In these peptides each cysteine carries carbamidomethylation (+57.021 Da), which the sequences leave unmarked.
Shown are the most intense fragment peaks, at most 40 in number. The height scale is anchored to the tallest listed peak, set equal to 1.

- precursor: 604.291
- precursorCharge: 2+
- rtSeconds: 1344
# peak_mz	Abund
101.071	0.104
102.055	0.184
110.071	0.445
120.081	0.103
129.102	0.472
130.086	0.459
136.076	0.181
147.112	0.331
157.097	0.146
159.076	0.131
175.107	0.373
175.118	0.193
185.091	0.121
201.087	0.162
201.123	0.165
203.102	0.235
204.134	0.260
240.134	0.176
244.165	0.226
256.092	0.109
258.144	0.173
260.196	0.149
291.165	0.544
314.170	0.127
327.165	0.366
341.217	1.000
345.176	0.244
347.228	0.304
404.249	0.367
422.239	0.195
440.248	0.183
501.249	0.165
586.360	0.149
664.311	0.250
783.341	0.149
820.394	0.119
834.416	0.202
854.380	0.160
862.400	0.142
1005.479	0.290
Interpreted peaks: 341.217 y3; 129.102 y1-H2O; 130.086 y1-NH3; 175.107 a2; 147.112 y1; 1005.479 y9; 664.311 y5; 203.102 b2; 244.165 y2; 834.416 y7; 136.076 Y immonium; 501.249 y4; 185.091 b2-H2O
Candidate: TTGNGIYCPPK
Probability correct: 99%
Could also be: none in contention
Mods: only the fixed ones
Elemental formula: C52H82N14O17S
Monoisotopic mass: 1206.5703 Da
Bonds covered: 7 of 10
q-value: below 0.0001
Protein: 26S proteasome non-ATPase regulatory subunit 11A-like (LOC116290977, A0A6P8HG69)
Stretches of unproven order: G3-N4, G5-I6

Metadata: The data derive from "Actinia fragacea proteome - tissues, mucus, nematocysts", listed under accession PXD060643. Biological source: Actinia fragacea. Conditions of this sample: material: nematocysts; extract: SDT buffer protein extract, trypsin digest. The digest was prepared with trypsin. The mass spectrometer used for acquisition was Q Exactive HF.